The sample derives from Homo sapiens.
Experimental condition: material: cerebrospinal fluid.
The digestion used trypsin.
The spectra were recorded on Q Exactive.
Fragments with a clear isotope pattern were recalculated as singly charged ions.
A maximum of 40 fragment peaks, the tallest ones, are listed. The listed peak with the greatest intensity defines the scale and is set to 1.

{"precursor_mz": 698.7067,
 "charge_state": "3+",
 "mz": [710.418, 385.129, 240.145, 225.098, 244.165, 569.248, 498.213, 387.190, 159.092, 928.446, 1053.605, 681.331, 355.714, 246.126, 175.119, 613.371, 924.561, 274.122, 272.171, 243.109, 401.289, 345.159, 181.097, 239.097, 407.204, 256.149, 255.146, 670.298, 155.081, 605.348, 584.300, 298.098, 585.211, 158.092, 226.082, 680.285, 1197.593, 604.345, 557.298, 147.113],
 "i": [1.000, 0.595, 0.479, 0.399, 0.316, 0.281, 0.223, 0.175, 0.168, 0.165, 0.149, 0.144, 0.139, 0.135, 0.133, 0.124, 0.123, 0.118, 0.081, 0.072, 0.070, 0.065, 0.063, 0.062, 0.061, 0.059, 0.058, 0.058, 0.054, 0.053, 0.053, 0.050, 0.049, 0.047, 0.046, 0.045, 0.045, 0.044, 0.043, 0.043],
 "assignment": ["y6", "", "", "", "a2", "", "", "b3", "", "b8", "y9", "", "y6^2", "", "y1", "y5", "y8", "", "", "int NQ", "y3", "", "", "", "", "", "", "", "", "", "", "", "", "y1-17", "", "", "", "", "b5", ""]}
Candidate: [+57.0215]-TLDLGENQLETLPPDLLR (confidence 0.60); or TLD[+57.0215]LGENQLETLPPDLLR (confidence 0.10); or other (confidence 0.30)
Positional isomers that this scan does not fully resolve.